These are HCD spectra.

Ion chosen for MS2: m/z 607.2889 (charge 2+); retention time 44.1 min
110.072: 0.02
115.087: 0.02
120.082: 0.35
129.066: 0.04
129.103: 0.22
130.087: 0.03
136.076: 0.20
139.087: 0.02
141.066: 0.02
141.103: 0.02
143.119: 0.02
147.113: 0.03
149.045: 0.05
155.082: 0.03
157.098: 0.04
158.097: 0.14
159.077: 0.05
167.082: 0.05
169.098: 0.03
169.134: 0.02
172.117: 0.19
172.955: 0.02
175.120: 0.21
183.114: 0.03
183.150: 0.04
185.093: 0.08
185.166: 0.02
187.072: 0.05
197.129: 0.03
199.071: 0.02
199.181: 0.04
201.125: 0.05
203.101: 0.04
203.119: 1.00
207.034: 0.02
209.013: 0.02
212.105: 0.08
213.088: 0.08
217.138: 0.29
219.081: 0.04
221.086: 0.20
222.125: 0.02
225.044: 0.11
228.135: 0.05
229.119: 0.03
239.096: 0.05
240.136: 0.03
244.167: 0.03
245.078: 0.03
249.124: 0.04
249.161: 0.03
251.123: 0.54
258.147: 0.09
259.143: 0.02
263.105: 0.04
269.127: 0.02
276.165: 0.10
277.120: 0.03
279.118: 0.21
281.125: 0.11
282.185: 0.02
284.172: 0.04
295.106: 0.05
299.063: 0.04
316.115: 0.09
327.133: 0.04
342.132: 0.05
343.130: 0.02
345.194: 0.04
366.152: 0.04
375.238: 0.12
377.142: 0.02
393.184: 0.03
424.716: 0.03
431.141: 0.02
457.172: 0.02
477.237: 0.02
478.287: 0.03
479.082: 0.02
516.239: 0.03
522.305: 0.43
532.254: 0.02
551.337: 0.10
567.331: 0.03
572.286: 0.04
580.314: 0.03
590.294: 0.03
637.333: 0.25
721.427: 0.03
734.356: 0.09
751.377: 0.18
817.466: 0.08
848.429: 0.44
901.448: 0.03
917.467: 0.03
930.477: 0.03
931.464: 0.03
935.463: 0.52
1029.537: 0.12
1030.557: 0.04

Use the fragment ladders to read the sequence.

Precursor at m/z 607.2889 and 2+, hence neutral mass 1212.563 Da.

y ions in order from the C-terminus, measured from water plus a proton (19.018):
y1 175.120: +156.102 = R
y2 276.165: +101.045 = T
y3 375.238: +99.073 = V
y4 522.305: +147.067 = F
y5 637.333: +115.028 = D
y6 751.377: +114.044 = N
y7 848.429: +97.052 = P
y8 935.463: +87.034 = S
Taking the last y ion from MH+ leaves 278.11 = possibly D + Y, or F + M

The b series goes from the N-terminus, and its starting value is a proton (1.007):
b2 279.118: +278.111 = possibly F + M
b3 366.152: +87.034 = S

The steps fix (278.111 Da)SPNDFVTR, where a mass stands for residues that they leave open.

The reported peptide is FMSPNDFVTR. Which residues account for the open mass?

- FM: calculated 278.109, observed 278.111
The whole peptide comes to 1212.560 Da, against 1212.563 measured.

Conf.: confident, 99%
Peak labels: 120.08 is imm(F); 175.12 is y1; 251.12 is a2; 259.14 is y2-NH3; 276.17 is y2; 279.12 is b2; 327.13 is internal PND; 366.15 is b3; 375.24 is y3; 424.72 is y7^2+; 522.31 is y4; 637.33 is y5; 734.36 is y6-NH3; 751.38 is y6; 848.43 is y7; 935.46 is y8